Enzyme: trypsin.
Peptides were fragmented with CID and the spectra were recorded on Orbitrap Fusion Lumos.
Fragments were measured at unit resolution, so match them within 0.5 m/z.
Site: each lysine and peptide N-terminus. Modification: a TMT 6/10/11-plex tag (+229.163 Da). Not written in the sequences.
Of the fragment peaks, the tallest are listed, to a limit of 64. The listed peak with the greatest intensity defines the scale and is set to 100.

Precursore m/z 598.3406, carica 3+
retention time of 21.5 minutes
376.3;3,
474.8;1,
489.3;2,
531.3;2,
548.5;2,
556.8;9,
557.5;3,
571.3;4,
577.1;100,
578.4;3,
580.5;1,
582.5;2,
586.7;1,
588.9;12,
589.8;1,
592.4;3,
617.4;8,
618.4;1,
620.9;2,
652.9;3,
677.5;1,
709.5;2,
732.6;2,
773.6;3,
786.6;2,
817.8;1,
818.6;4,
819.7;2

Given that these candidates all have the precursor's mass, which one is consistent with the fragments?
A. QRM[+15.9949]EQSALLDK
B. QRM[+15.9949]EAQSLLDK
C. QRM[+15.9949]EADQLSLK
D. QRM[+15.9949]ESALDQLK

Option D.

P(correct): 99%
Fragment ions: [(376.3, "y1"), (489.3, "y2"), (588.9, "b8^2"), (592.4, "p-H2O^3"), (617.4, "y3"), (618.4, "y3 isotope"), (652.9, "b9^2")]